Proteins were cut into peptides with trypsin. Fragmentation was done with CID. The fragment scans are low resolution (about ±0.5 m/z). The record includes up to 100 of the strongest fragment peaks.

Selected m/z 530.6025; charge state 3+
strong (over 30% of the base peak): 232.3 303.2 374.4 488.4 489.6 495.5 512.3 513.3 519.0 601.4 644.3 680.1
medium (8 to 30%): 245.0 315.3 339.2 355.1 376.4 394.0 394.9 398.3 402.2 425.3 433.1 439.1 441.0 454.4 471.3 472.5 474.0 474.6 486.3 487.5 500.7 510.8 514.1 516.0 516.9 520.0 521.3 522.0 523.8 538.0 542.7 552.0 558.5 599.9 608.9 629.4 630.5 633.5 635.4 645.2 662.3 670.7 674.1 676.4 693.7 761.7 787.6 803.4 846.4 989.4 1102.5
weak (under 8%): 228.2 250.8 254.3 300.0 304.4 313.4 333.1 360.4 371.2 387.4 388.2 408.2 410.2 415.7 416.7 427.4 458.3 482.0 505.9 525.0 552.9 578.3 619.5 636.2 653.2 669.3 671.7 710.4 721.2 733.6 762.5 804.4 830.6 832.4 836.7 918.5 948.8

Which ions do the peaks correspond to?
232.3 is y2 +GR | 303.2 is y3 +A | 374.4 is y4 +A | 488.4 is y5 +N | 601.4 is y6 +I | 787.6 is y8 +DA | 803.4 is b7 | 402.2 is b7^2 | 918.5 is b8 +D | 495.5 is b9^2 +A | 1102.5 is b10 +I | 552.0 is b10^2 | 608.9 is b11^2 +N | 644.3 is b12^2 +A | 680.1 is b13^2 +A | 471.3 is y5-NH3 | 629.4 is b5-H2O | 486.3 is b9-H2O^2 | 599.9 is b11-H2O^2 | 635.4 is b12-H2O^2 | 676.4 is a6 | 804.4 is b7+i

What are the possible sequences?
EIFQEGVDAINAAGR
Conf.: 99%

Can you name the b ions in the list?
b7, b8, b9, b10, b11, b12 and b13.

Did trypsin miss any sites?
Zero.

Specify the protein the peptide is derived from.
Uncharacterized protein (SAMN02745229_02550, A0A1M5ZPY3, Butyrivibrio fibrisolvens), residues 689 to 703.

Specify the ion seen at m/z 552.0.
Peak m/z 552.0 -> b10^2: the first 10 residues (EIFQEGVDAI), charge 2+.